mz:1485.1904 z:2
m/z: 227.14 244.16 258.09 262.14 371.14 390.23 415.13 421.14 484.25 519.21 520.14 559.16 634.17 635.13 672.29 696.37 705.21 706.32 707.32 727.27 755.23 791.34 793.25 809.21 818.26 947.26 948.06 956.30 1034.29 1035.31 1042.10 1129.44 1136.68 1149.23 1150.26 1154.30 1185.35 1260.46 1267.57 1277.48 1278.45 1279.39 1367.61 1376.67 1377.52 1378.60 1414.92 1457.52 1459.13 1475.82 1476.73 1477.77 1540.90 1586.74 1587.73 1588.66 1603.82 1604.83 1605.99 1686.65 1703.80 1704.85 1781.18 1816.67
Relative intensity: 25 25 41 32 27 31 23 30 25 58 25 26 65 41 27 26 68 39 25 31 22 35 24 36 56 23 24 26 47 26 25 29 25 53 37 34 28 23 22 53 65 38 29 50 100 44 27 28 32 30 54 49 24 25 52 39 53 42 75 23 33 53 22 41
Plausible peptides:
- STSYQELSEELVQVVENSELADEQDK (confidence 99%)
Mods: none | Monoisotopic mass: 2968.3673 Da | Precursor mass error: -0.4 ppm | Cleavages seen: 15 of 25 | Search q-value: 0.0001 | Protein: Proton-activated chloride channel (PACC1, Q9H813) | Residues: 7-32 | Measured neutral mass: 2968.366 Da
Interpreted peaks: y2-H2O (244.16) | b3-H2O (258.09) | y2 (262.14) | y3 (390.23) | b4-H2O (421.14) | y4 (519.21) | y4+i (520.14) | y5 (634.17) | b6 (696.37) | y6 (705.21) | y6+i (706.32) | b7-H2O (791.34) | y14-H2O²⁺ (793.25) | b7 (809.21) | y7 (818.26) | y8 (947.26) | y9 (1034.29) | y9+i (1035.31) | b10 (1154.30) | y11-NH3 (1260.46) | b11 (1267.57) | y11 (1277.48) | y12 (1376.67) | y13-H2O (1457.52) | y14-NH3 (1586.74) | y14 (1603.82) | y14+i (1604.83)

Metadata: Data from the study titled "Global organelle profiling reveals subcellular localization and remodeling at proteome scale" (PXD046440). The study covers Homo sapiens and Human coronavirus OC43. Conditions of this sample: strain: HEK293; material: cells. The digest was prepared with trypsin. Tandem mass spectra were obtained on Orbitrap Fusion Lumos by means of HCD fragmentation. Expect fragment mass errors of up to 0.5 m/z.